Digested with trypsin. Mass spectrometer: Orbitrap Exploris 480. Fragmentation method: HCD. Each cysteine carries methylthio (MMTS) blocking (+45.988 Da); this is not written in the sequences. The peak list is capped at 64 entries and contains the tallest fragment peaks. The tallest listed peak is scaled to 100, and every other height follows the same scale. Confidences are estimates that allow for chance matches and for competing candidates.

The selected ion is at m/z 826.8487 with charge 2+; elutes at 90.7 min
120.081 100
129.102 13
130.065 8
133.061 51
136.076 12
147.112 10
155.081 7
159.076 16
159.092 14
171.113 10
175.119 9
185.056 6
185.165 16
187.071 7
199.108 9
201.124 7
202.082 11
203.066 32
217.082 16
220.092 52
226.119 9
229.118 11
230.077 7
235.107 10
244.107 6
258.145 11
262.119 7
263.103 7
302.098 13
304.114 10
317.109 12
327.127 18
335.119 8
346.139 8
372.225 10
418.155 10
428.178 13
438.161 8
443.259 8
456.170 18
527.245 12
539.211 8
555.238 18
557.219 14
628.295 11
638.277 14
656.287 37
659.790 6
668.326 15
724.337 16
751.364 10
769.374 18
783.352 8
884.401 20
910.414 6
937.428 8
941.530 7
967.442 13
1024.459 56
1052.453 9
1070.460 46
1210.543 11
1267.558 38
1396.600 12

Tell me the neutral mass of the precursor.
A neutral mass of 1651.683 Da follows from (m/z − 1.00728) × 2.

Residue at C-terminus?
Asparagine (N).

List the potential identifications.
TPGGDEVIDADFTDSN
P(correct): 0.99

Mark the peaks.
  133.061 y1
  220.092 y2
  335.119 y3
  199.108 b2
  428.178 b5
  557.219 b6
  656.287 b7
  769.374 b8
  884.401 b9
  1070.460 b11
  202.082 y2-H2O
  203.066 y2-NH3
  317.109 y3-H2O
  418.155 y4-H2O
  539.211 b6-H2O
  638.277 b7-H2O
  751.364 b8-H2O
  937.428 b10-H2O
  1052.453 b11-H2O
  171.113 a2
  628.295 a7
  155.081 PG internal
  159.076 DA-CO internal
  187.071 DA internal
  201.124 EV-CO internal
  217.082 TD internal
  229.118 EV internal
  230.077 GGD internal
  235.107 DF-CO internal
  263.103 DF internal
  302.098 GDE internal
  304.114 TDS internal
  327.127 PGGD internal
  456.170 PGGDE internal
  555.238 PGGDEV internal
  120.081 immonium F

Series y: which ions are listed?
y1, y2 and y3.

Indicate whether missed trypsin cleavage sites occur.
Count: 0.